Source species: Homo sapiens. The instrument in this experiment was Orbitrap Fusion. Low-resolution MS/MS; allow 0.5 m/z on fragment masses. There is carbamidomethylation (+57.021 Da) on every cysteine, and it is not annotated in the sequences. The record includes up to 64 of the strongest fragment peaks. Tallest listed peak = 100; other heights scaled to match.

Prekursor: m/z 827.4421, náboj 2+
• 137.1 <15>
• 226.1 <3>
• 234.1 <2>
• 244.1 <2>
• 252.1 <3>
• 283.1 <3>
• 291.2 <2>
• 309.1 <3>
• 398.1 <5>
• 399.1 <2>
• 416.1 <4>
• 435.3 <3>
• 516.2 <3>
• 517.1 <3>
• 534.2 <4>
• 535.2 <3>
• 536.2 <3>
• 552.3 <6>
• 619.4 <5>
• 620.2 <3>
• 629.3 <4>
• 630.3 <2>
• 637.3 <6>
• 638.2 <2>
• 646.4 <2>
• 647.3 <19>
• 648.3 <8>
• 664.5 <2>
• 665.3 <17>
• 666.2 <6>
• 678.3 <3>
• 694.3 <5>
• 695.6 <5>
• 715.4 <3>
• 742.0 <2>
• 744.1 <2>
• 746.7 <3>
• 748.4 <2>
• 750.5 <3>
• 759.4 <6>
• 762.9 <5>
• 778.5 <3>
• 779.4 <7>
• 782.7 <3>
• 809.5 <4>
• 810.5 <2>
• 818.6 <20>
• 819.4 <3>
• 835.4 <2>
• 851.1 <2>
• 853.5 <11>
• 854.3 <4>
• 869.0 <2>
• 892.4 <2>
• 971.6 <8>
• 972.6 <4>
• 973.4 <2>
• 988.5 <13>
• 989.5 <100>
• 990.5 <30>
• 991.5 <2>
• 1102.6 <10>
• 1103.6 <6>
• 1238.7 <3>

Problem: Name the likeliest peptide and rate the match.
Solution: ENGDK(+8.01)IPITNENR(+10.01)K(+8.01) (prob. 99%)

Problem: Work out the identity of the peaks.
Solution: 137.1 [y1-18], 226.1 [b2-18], 244.1 [b2], 283.1 [b3-18], 398.1 [b4-18], 416.1 [b4], 435.3 [y3], 534.2 [b5-18], 552.3 [b5], 637.3 [a6], 647.3 [b6-18], 665.3 [b6], 666.2 [b6 M+1], 678.3 [y5], 762.9 [y13^2+], 779.4 [y6], 818.6 [precursor-18^2+], 892.4 [y7], 971.6 [y8-18], 989.5 [y8], 990.5 [y8 M+1], 1102.6 [y9], 1103.6 [y9 M+1], 1238.7 [y10]

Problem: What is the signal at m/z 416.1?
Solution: m/z 416.1 is assigned as b4, that is, the first 4 residues (ENGD), charge 1+.

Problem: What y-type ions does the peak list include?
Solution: y3, y5, y6, y7, y8, y9, y10 and y13.

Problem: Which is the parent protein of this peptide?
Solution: Ubiquitin-protein ligase E3A (UBE3A, Q05086), residues 698 to 711.